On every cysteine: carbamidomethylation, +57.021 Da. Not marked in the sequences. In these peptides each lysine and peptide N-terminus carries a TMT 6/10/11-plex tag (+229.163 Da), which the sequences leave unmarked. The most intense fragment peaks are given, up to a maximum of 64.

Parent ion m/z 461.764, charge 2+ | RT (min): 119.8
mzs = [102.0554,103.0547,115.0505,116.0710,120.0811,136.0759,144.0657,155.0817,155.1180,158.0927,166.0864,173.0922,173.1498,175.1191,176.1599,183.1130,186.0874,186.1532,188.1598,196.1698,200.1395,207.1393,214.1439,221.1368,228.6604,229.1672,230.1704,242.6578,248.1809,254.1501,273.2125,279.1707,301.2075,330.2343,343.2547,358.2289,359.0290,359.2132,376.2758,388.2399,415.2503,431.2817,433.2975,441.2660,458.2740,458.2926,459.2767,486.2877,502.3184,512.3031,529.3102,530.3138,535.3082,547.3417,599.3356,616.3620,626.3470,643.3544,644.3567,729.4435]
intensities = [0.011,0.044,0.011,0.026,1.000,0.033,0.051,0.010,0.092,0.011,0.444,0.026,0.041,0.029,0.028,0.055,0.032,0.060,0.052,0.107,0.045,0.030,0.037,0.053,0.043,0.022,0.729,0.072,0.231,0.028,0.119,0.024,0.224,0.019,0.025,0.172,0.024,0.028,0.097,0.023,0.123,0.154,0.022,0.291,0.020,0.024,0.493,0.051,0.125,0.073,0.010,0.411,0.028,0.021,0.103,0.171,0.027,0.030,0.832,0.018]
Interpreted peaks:
imm F: 120.0811
internal TA-H2O: 155.0817
internal AN-CO: 158.0927
y1: 166.0864
internal TA: 173.0922
internal AN: 186.0874
intact tag: 230.1704
a1: 273.2125
y2: 279.1707
b1: 301.2075
a2: 330.2343
b2: 358.2289
a3: 431.2817
b3-H2O: 441.2660
b3: 459.2767
a4: 502.3184
b4-H2O: 512.3031
b4: 530.3138
a5: 616.3620
b5-H2O: 626.3470
b5: 644.3567
Assignment: AGTANIF
ID confidence: 0.98
Modified residues: only the fixed ones
Formula: C39[13C]4H68N9[15N]O12
Explained intensity: 74%
Bonds covered: 6 of 6
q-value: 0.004
Neutral mass: 921.513 Da
Termini: one end was not made by the enzyme
Order not shown by the fragments: none

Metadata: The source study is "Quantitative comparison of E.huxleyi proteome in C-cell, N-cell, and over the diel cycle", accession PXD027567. Source species: Emiliania huxleyi. Proteolytic enzyme: trypsin. Run on Q Exactive HF, fragmented with HCD.